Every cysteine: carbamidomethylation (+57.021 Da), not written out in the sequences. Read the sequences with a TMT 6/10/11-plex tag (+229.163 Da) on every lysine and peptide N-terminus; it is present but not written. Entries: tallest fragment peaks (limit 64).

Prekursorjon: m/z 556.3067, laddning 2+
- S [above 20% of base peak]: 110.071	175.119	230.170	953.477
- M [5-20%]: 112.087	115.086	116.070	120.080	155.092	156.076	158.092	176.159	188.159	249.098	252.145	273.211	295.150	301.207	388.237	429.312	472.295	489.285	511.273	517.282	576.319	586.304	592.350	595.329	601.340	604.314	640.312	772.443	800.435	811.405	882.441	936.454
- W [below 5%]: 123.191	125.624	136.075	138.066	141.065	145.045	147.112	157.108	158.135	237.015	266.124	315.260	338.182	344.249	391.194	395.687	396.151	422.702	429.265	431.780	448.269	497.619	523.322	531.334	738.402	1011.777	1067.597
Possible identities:
1) ASESPVHR (confidence 95%)
Chemical formula: C44[13C]4H79N14[15N]O15
Theoretical neutral mass: 1110.5985 Da
Precursor error: +0.3 ppm
Cleavages seen: 6 of 7
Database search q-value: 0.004
Order not shown by the fragments: P5-V6
Ion assignments: 110.071: immonium H | 175.119: y1 | 230.170: cleaved tag | 604.314: b4 | 517.282: b3 | 772.443: a6 | 158.092: y1-NH3 | 800.435: b6 | 295.150: y2-NH3 | 112.087: immonium R-NH3 | 273.211: a1 | 595.329: y5 | 811.405: y7 | 301.207: b1 | 388.237: b2 | 576.319: a4 | 489.285: a3 | 586.304: b4-H2O | 157.108: y1-H2O

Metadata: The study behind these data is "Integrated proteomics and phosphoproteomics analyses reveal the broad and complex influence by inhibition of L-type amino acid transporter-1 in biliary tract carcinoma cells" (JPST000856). The sample was prepared from Homo sapiens. Conditions of this sample: strain: KKU-100; material: biliary tract cancer cells; extract: whole proteome. Digestion: trypsin. Run on Q Exactive.